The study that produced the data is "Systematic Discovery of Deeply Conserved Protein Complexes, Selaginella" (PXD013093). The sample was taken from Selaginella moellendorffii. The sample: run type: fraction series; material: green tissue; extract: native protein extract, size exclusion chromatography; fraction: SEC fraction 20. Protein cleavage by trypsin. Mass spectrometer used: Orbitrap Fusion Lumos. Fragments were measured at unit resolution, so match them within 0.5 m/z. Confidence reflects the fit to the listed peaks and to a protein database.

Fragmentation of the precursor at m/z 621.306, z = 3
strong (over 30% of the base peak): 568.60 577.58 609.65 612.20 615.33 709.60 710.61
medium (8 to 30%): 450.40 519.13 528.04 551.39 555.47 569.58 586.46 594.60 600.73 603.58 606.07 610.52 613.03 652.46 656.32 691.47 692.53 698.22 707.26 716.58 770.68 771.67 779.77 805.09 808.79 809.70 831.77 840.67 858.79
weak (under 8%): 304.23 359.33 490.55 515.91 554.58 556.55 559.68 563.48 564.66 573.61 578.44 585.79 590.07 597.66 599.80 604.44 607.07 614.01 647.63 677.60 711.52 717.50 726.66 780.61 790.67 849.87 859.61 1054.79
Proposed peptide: HVLESGSQDTVGTTGM[+15.9949]VK, high
PTMs: oxidation on M16; Calculated mass: 1860.8887 Da; Share of listed intensity explained: 25%; Backbone bonds with an ion: 6 of 17; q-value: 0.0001; Organism: Selaginella moellendorffii
Assignments: 450.40 = y4 | 519.13 = b10-H2O++ | 528.04 = b10++ | 551.39 = y5 | 606.07 = b12++ | 652.46 = y6 | 691.47 = y7-H2O | 698.22 = b14-H2O++ | 707.26 = b14++ | 709.60 = y7 | 790.67 = y8-H2O | 808.79 = y8 | 858.79 = b17++ | 1054.79 = b10